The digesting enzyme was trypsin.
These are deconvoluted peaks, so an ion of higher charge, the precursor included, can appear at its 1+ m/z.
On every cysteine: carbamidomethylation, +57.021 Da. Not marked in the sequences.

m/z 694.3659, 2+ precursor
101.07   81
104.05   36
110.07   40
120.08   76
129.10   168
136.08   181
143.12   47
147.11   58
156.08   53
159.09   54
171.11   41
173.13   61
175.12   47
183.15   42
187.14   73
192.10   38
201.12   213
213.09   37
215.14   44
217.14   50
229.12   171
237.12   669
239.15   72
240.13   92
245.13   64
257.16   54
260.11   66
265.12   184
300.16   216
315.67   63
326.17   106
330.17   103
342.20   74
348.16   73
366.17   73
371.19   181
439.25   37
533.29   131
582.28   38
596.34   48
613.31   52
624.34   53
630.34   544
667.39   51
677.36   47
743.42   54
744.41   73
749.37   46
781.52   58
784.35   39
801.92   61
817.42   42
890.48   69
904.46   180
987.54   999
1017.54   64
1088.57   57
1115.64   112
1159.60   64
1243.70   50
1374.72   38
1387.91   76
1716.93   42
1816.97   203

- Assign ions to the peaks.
  y1	156.08
y7	817.42
y8	904.46
y9	1017.54
y10	1088.57
b2	229.12
b3	300.16
b4	371.19
a2	201.12
imm. Q	101.07
imm. H	110.07
imm. Y	136.08

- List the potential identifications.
  DIAAISSYIQGLH
How sure: secure, 99%
Other possibilities: none found

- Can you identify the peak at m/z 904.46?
  The identity of the m/z 904.46 peak is y8: the last 8 residues (SSYIQGLH), charge 1+.

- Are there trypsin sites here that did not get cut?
  There are none.